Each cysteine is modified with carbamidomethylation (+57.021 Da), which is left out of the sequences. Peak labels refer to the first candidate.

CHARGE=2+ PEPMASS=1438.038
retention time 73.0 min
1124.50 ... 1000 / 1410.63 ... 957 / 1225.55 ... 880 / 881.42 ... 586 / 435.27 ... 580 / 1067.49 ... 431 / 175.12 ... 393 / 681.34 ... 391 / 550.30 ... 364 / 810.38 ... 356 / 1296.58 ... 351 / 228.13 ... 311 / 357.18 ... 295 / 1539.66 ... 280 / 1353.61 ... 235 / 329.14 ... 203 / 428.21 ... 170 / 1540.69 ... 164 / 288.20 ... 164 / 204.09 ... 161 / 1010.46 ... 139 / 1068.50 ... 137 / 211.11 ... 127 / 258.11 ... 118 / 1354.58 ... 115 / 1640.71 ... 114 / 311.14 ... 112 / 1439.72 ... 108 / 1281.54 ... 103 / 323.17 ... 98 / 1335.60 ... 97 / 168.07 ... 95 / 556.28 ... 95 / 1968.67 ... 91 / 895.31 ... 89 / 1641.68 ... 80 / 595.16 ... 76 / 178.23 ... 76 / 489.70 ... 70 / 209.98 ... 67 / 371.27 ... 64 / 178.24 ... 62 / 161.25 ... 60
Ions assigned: 175.12: y1, 288.20: y2, 435.27: y3, 550.30: y4, 681.34: y5, 810.38: y6, 881.42: y7, 1010.46: y8, 1067.49: y9, 1124.50: y10, 1225.55: y11, 1296.58: y12, 1353.61: y13, 1410.63: y14, 1539.66: y15, 1640.71: y16, 228.13: b2, 357.18: b3, 428.21: b4, 1335.60: y13-H2O, 211.11: b2-NH3, 258.11: internal QE, 311.14: internal QEA-H2O, 329.14: internal QEA
ID: VQEAQDS[+79.9663]DS[+79.9663]DTEGGATGGEAEMDFLR
Chance of being right: 0.85
Other contenders: VQEAQDSDS[+79.9663]DT[+79.9663]EGGATGGEAEMDFLR 0.05; VQEAQDS[+79.9663]DSDT[+79.9663]EGGATGGEAEMDFLR 0.05
These differ only in where the modification sits.
Modified residues: phosphorylation on S7 and phosphorylation on S9
Share of listed intensity explained: 83%
Bond coverage: 19 of 25
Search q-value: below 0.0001
Source protein: NAD-dependent protein deacetylase sirtuin-2 (Sirt2, Q8VDQ8)
Protein's organism: Mus musculus
Order taken from the database: V1-Q2, Q5-D10

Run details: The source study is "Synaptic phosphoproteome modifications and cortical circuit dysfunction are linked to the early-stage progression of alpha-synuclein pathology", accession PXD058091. organism=Mus musculus. Recorded for this sample: strain: C57; material: sensorimotor cortex homogenate; treatment: alpha-synuclein preformed fibrils; time: 3 months post-injection; extract: phosphopeptide enrichment (PolyMAC). The protein sample was treated with trypsin for digestion. Instrument: Orbitrap Fusion Lumos (fragmentation by HCD).